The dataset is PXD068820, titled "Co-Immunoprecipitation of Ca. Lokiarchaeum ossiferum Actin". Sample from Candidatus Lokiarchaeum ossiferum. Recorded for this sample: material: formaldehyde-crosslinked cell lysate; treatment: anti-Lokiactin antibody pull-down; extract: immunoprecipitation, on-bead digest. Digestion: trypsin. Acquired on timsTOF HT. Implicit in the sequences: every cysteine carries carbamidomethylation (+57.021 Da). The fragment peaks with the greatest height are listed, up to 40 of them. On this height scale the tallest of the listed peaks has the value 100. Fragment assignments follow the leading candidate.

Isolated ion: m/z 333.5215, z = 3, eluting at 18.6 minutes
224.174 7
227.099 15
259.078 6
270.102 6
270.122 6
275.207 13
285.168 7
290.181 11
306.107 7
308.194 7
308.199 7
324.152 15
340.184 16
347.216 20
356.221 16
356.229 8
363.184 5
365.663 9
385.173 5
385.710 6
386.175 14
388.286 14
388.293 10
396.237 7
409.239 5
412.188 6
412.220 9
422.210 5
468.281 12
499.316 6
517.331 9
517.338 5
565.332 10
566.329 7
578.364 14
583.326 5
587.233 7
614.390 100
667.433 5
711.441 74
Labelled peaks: y2 +KK = 275.207; y3 +L = 388.293; y4 +E = 517.331; y5 +P = 614.390; y6 +P = 711.441; y6²⁺ = 356.221; b4 = 385.173; y4-H2O = 499.316; y6-H2O²⁺ = 347.216; PELK internal = 468.281; PPELK internal = 565.332
Proposed peptide: TDAPPELKK (prob. 99%)
PTMs: none
Elemental formula: C44H75N11O15
Theoretical neutral mass: 997.5444 Da
Mass error: -1.7 ppm
Matched intensity: 53%
Bond coverage: 5 of 8
Protein: Gelsolin-like domain-containing protein (NEF87_004609, A0ABY6HXS0)
Residues the ladder does not order: T1-A3